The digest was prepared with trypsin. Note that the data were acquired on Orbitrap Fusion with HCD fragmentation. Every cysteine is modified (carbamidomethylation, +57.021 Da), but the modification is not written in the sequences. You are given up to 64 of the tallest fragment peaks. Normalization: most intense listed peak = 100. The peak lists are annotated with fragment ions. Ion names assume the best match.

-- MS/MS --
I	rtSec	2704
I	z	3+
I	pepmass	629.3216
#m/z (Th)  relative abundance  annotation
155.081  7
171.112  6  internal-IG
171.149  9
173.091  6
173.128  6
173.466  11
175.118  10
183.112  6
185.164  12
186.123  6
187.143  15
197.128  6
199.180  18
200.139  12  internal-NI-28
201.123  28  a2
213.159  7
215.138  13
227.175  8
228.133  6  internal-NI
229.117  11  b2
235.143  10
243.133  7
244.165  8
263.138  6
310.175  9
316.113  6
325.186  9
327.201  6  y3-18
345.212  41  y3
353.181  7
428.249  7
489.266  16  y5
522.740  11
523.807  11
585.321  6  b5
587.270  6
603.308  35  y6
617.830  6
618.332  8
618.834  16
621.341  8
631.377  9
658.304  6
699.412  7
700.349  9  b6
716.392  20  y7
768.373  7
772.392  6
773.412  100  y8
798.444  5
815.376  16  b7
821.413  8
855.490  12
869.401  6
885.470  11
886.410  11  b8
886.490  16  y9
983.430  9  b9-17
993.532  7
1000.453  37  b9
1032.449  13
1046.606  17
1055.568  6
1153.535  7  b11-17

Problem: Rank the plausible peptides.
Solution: DLKDLDDANIGLNGSPTK
ID confidence: 99%

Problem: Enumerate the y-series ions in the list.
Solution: y3, y5, y6, y7, y8 and y9.

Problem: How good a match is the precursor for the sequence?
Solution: Error 0.0 ppm vs. calculated m/z 629.3216.